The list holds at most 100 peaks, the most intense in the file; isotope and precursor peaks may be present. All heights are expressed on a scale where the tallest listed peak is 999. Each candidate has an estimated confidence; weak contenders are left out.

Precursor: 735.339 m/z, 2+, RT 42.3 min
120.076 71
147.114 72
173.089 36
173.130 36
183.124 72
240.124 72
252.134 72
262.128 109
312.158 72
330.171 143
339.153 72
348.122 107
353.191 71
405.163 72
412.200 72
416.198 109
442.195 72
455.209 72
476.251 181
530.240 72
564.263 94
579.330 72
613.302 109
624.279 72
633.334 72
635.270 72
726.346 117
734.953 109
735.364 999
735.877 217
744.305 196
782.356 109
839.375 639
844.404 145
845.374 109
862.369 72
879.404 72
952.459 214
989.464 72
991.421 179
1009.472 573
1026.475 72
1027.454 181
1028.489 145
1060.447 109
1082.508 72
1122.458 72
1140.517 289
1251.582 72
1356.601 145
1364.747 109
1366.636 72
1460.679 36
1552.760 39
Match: LSEMGLGYEDIDK (99%)
Modified residues: none; Explained intensity: 37%; Backbone bonds with an ion: 8 of 12; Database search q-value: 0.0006; Order not shown by the fragments: Y8-D12
Identified fragments: 147.114: y1 | 173.130: a2 | 312.158: b3-18 | 330.171: b3 | 348.122: internal-SEM | 613.302: b6-18 | 635.270: y11^2+ | 726.346: precursor-18^2+ | 782.356: y6 | 839.375: y7 | 952.459: y8 | 1009.472: y9 | 1140.517: y10 | 1251.582: y11-18 | 1356.601: y12

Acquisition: Enzymatic digestion was performed using trypsin.